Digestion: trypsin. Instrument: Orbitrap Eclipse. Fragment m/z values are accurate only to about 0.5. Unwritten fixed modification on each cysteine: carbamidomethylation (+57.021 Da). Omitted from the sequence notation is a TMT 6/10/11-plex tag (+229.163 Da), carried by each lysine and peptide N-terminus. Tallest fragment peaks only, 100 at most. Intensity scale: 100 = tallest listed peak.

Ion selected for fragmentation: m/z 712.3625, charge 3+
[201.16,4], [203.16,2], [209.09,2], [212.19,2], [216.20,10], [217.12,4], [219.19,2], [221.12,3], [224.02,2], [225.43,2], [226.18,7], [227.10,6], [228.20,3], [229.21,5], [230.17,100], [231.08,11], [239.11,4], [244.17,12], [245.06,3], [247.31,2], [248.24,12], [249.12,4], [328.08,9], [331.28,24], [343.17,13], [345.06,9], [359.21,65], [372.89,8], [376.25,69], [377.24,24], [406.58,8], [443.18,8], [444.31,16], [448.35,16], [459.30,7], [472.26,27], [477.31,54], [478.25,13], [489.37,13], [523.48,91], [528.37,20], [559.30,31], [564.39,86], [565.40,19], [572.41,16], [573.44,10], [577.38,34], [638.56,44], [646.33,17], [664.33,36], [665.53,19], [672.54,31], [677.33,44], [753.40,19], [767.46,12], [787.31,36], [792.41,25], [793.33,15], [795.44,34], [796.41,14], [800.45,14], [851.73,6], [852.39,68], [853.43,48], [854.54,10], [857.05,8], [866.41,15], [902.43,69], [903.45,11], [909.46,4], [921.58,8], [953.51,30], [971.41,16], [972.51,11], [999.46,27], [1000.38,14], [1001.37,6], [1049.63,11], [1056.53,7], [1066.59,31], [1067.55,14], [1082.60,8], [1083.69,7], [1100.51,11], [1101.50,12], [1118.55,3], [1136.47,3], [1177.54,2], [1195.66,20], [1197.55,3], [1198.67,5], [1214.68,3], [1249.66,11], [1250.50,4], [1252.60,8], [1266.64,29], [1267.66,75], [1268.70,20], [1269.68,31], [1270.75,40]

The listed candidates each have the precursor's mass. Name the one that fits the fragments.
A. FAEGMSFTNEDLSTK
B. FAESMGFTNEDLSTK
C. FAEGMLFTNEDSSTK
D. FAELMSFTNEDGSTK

The peptide is FAESMGFTNEDLSTK (B).

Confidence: 0.99
Peak annotations: 564.39: y3, 376.25: y1, 852.39: b6, 359.21: y1-NH3, 477.31: y2, 853.43: b6 isotope, 677.33: y4, 664.33: b4, 577.38: b3, 795.44: b5, 672.54: b10++, 559.30: b3-H2O, 1266.64: y9-NH3, 999.46: b7, 792.41: y5, 565.40: y3 isotope, 665.53: b4 isotope, 646.33: b4-H2O, 448.35: b2, 793.33: y5 isotope, 1000.38: b7 isotope, 796.41: b5 isotope, 478.25: y2 isotope, 1100.51: b8, 921.58: y6, 459.30: y2-H2O, 239.11: y2++, 1136.47: y8, 1214.68: b9, 1197.55: b9-NH3, 1118.55: y8-H2O